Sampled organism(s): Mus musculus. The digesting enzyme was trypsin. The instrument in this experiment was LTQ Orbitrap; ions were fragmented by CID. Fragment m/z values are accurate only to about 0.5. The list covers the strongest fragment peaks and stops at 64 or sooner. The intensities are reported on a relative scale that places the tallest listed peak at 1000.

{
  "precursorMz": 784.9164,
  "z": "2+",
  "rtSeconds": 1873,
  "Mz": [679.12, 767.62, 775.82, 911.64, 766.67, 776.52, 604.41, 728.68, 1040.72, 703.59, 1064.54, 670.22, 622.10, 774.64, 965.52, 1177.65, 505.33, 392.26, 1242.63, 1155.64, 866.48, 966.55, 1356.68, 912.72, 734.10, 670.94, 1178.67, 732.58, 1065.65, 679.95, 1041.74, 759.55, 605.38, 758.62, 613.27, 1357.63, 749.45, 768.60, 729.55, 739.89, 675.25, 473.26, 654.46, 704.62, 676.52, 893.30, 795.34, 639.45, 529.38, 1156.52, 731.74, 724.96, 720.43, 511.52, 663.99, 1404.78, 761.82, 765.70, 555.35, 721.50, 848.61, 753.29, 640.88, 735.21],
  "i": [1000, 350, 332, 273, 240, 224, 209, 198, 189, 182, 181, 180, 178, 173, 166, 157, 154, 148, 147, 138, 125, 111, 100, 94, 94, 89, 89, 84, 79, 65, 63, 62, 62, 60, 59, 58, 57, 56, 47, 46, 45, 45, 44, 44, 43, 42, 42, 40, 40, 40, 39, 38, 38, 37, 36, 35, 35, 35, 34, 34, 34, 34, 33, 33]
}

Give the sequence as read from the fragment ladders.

Since the precursor at m/z 784.9164 has charge 2+, its neutral mass is 1567.818 Da.

y series | from C-terminus | start H2O + H+ (19.018):
y? 392.26: +373.24 = a gap that this step does not resolve
y? 505.33: +113.07 = L/I
y? 604.41: +99.08 = V
y? 703.59: +99.18 = V
y? 774.64: +71.05 = A
y? 911.64: +137.00 = H
y? 1040.72: +129.08 = E
y? 1155.64: +114.92 = D
y? 1242.63: +86.99 = S
y? 1356.68: +114.05 = N
Delta mass, final y ion to intact peptide (MH+): 212.15 = a gap consistent with D + P, or L/I + V

Take a proton (1.007) as the start and read the b series from the N-terminus:
b? 529.38: +528.37 = a gap that this step does not resolve
b? 795.34: +265.96 = a gap consistent with E + H
b? 866.48: +71.14 = A
b? 965.52: +99.04 = V
b? 1064.54: +99.02 = V
b? 1177.65: +113.11 = L/I
Subtract the last b ion from the whole peptide (MH+, less water): 373.16 = a gap that this step does not resolve

Sequence with mass gaps: <212.15>NSDEHAVVL<373.24>. Leu and Ile weigh the same, so both are written L.

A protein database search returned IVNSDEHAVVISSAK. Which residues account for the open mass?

- IV: calculated 212.152, observed 212.15
- SSAK: calculated 373.196, observed 373.24
Calculated mass 1567.821 Da; observed 1567.818 Da.

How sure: 0.99
Peak annotations:
y4	392.26
y5	505.33
b5	529.38
y6	604.41
y6 13C	605.38
y12 2+	622.10
y13 2+	679.12
y7	703.59
y7 13C	704.62
y14 2+	728.68
y8	774.64
p-H2O 2+	775.82
b7	795.34
b8	866.48
y9	911.64
y9 13C	912.72
b9	965.52
b9 13C	966.55
y10	1040.72
y10 13C	1041.74
b10	1064.54
b10 13C	1065.65
y11	1155.64
y11 13C	1156.52
b11	1177.65
b11 13C	1178.67
y12	1242.63
y13	1356.68
y13 13C	1357.63
b14-H2O	1404.78